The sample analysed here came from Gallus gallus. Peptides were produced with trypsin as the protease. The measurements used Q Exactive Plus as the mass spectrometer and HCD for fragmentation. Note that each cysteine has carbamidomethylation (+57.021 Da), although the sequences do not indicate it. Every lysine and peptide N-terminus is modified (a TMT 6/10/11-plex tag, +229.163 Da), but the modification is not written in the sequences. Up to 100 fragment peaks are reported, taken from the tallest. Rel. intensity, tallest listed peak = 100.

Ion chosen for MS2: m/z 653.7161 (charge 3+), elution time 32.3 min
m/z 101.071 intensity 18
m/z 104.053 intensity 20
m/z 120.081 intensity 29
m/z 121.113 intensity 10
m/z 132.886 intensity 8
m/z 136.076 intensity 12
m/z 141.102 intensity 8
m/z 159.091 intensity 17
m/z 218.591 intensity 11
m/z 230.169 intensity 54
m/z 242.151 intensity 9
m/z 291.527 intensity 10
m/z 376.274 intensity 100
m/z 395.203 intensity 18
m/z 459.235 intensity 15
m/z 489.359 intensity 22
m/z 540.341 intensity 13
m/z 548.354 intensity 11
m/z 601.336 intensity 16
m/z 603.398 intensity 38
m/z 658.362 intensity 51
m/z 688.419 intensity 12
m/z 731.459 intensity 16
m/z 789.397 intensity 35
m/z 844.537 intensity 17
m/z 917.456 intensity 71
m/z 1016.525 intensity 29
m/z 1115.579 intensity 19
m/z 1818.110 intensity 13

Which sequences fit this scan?
ELEGMQVVLQNIK
Confidence: 0.99

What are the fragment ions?
101.071: immonium Q | 104.053: immonium M | 230.169: intact tag | 242.151: internal LQ | 376.274: y1 | 489.359: y2 | 601.336: b3 | 603.398: y3 | 658.362: b4 | 731.459: y4 | 789.397: b5 | 844.537: y5 | 917.456: b6 | 1016.525: b7 | 1115.579: b8

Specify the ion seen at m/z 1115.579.
That's b8 at m/z 1115.579, in other words the first 8 residues (ELEGMQVV), charge 1+.

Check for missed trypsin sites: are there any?
Missed cleavages: none.

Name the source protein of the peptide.
Golgin A3 (GOLGA3, A0A8V0ZGC2), residues 1332 to 1344.